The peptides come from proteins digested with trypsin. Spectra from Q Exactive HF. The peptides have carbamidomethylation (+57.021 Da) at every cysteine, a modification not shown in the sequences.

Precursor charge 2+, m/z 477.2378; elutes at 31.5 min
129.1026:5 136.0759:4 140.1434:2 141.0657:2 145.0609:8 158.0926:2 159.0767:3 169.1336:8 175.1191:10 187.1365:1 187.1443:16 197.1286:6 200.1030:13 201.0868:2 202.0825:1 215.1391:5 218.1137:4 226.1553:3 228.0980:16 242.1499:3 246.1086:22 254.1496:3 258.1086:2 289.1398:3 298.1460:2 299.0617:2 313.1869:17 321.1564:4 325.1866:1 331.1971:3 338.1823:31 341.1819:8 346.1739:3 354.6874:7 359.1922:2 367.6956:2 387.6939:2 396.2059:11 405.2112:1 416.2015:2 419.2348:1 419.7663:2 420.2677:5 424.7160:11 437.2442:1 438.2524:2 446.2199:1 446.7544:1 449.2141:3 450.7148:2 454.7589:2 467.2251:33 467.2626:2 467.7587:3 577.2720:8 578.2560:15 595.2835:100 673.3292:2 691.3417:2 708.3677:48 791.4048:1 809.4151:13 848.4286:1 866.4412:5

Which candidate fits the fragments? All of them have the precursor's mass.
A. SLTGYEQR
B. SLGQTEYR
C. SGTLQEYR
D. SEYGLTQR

Answer: C
How many b and y ions does each candidate match? 5 for A, 4 for B, 13 for C and 2 for D.

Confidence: 99%
Marked peaks:
  595.2835 y4
  708.3677 y5
  467.2251 y3
  338.1823 y2
  246.1086 b3
  187.1443 int(TL-CO)
  228.0980 b3-H2O
  578.2560 y4-NH3
  809.4151 y6
  424.7160 y7-H2O++
  396.2059 y6-H2O++
  175.1191 y1
  145.0609 b2
  577.2720 y4-H2O
  341.1819 b4-H2O
  354.6874 y5++
  197.1286 int(TL-H2O)
  215.1391 int(TL)
  866.4412 y7
  218.1137 a3
  321.1564 y2-NH3
  136.0759 Y immonium
  159.0767 int(GT)
  449.2141 y3-H2O
  331.1971 a4
  242.1499 int(LQ)
  346.1739 y5-NH3++
  289.1398 y4-H2O++
  158.0926 y1-NH3
  691.3417 y5-NH3
  258.1086 int(QE)
  298.1460 y4++
  141.0657 int(GT-H2O)
  359.1922 b4
  791.4048 y6-H2O
  848.4286 y7-H2O
  405.2112 y6++